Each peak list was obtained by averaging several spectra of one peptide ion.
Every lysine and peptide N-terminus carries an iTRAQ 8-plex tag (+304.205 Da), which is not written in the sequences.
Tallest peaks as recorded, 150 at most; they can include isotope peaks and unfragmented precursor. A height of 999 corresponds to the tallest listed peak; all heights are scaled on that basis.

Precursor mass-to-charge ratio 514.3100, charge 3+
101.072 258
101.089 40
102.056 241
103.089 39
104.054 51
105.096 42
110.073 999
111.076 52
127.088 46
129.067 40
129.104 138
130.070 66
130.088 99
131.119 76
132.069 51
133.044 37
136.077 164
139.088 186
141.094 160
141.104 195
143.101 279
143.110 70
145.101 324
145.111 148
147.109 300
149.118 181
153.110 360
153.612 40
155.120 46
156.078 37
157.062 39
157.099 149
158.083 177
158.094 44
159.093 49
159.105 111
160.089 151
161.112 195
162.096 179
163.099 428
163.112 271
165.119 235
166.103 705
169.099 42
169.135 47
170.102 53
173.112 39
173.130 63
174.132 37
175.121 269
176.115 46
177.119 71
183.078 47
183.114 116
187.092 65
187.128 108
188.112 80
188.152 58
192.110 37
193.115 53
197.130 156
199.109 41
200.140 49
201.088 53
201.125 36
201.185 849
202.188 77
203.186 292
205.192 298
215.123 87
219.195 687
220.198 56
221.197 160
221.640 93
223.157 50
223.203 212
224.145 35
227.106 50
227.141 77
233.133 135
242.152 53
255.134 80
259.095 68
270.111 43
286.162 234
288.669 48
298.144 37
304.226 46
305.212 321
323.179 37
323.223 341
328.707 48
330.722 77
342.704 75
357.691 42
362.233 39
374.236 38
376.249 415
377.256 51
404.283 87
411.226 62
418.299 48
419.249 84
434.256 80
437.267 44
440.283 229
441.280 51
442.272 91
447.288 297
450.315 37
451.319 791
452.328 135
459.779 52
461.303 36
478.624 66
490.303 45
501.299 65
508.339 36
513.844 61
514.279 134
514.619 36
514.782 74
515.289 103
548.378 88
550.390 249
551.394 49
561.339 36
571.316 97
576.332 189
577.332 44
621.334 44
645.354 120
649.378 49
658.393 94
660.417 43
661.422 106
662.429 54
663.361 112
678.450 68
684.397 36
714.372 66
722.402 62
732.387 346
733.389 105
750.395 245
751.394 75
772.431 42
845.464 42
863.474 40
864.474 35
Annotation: y1 +K at 451.319, y2 +V at 550.390, y3 +Q at 678.450, b1 +A at 376.249, b2 +A at 447.288, b3 +E at 576.332, b4 +S at 663.361, b5 +S at 750.395, b6 +I at 863.474, y3-NH3 at 661.422, b4-H2O at 645.354, b5-H2O at 732.387, b6-H2O at 845.464, a5 at 722.402, immonium Q at 101.072, immonium E at 102.056, whole tag at 305.212, b1 isotope at 377.256, y1 isotope at 452.328, y2 isotope at 551.394, b3 isotope at 577.332, y3-NH3 isotope at 662.429, b5-H2O isotope at 733.389, b5 isotope at 751.394, b6 isotope at 864.474
Best hit: AAESSIQVK
Estimated confidence: 99%
Modifications: only the fixed ones | Chemical formula: C53[13C]14H117N17[15N]2O21 | Calculated monoisotopic mass: 1539.9082 Da | Intensity explained: 23% | Bonds covered: 8 of 8 | Protein: DNA-directed RNA polymerase subunit beta' (rpoC, P0A8T7) | Protein's organism: Escherichia coli | Stretches of unproven order: none

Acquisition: Species sampled: Escherichia coli. Peptides were fragmented with HCD.